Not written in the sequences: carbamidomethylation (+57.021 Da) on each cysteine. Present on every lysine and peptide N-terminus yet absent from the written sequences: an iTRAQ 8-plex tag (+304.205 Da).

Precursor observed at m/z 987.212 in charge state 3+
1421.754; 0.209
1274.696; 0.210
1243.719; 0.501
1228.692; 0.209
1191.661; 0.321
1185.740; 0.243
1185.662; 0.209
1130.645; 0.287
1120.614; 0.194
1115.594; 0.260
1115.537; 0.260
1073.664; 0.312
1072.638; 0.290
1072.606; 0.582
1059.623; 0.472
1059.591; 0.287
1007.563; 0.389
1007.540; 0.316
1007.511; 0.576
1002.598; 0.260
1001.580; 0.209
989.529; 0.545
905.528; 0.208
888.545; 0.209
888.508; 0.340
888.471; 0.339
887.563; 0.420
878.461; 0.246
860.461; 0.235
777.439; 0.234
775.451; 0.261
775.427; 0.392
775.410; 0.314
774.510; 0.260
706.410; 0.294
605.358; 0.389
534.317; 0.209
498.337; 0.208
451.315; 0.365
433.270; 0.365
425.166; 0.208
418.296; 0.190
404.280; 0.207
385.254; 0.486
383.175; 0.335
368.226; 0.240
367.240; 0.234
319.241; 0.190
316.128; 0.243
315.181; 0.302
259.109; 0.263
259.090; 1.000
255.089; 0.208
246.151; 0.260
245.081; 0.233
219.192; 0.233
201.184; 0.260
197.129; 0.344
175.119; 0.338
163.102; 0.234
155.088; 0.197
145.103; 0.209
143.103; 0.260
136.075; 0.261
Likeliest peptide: QTATATEIATEPVVALGDLIYIPLR (firm)
Theoretical neutral mass: 2958.6584 Da; From protein: PWWP domain-containing protein (Ahy_A08g038535, A0A445BTQ9); Observed mass: 2958.614 Da
Matched peaks: 989.53 is b7-H2O, 1243.72 is y11, 385.25 is y3, 1059.62 is y9, 887.56 is y7, 605.36 is b3, 433.27 is b1, 175.12 is y1, 1191.66 is b9, 1007.54 is b7, 706.41 is b4, 136.08 is imm. Y, 774.51 is y6, 1002.60 is y8, 878.46 is b6, 368.23 is y3-NH3, 860.46 is b6-H2O, 367.24 is y3-H2O, 777.44 is b5, 1274.70 is b10-H2O, 534.32 is b2, 1421.75 is b11, 498.34 is y4, 1120.61 is b8

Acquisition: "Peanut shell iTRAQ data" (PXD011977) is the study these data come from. The sample is from Arachis hypogaea. Enzyme: trypsin. The mass spectrometer used for acquisition was TripleTOF 5600.